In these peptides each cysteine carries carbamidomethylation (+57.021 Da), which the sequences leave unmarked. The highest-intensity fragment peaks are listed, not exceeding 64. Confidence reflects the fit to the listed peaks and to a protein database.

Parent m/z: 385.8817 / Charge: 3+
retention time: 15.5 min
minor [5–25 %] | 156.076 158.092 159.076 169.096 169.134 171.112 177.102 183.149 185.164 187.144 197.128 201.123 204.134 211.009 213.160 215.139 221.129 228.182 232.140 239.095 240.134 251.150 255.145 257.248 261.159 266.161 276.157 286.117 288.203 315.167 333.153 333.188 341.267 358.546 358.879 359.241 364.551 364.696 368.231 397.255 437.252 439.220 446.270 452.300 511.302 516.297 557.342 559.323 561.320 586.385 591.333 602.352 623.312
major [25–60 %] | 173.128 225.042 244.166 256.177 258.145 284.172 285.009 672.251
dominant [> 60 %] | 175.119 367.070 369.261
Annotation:
mz,ion
228.182,a2
256.177,b2
266.161,y2-H2O
284.172,y2
341.267,a3
364.551,precursor-CH4SO+++
369.261,b3
397.255,y3
452.300,b4-CH4SO
511.302,y4
516.297,b4
623.312,y5-NH3
Suggested sequence: RVLM(ox)ENIHK
Certainty: 99%
Modified residues: oxidation on M4
Theoretical neutral mass: 1154.6230 Da
Precursor error: +0.2 ppm
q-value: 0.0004
Measured neutral mass: 1154.623 Da
Residues the ladder does not order: R1-V2, H8-K9

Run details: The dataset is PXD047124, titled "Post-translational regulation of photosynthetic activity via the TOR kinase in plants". The sample material stems from Nicotiana benthamiana. Experimental condition: material: leaf; treatment: biotin labelling; time: 2 h; extract: streptavidin enrichment of biotinylated proteins. Protease used: trypsin. Mass spectrometer Q Exactive, fragmentation HCD.